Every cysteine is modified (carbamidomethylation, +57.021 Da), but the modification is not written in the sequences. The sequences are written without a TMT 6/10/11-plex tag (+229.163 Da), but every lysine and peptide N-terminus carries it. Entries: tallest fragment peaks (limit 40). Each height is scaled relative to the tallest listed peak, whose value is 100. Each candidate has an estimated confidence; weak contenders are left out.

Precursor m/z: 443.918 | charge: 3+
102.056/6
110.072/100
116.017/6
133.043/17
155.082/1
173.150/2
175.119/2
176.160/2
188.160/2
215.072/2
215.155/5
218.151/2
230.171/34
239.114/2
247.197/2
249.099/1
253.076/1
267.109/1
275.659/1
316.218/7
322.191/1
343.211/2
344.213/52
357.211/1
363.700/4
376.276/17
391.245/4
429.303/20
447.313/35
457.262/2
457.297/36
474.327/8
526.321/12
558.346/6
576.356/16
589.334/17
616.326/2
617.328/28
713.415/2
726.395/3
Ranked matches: {"NICHEAK": "99%"}
Chemical formula: C51[13C]8H98N14[15N]2O16S; Theoretical neutral mass: 1328.7277 Da; Taxon: Mus musculus; Observed mass: 1328.732 Da; Order taken from the database: none
What each peak is:
- 102.056: imm E
- 110.072: imm H
- 133.043: imm C(cam)
- 230.171: cleaved tag
- 239.114: int HE-CO
- 249.099: int HE-H2O
- 267.109: int HE
- 316.218: a1
- 344.213: b1
- 357.211: y4++
- 376.276: y1
- 429.303: a2
- 447.313: y2
- 457.297: b2
- 558.346: y3-H2O
- 576.356: y3
- 589.334: a3
- 617.328: b3
- 713.415: y4

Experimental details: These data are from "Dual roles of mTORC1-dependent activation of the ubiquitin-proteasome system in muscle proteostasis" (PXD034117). Organism: Mus musculus. The sample: material: skeletal muscle. Enzyme: trypsin. Instrument used: Q Exactive HF.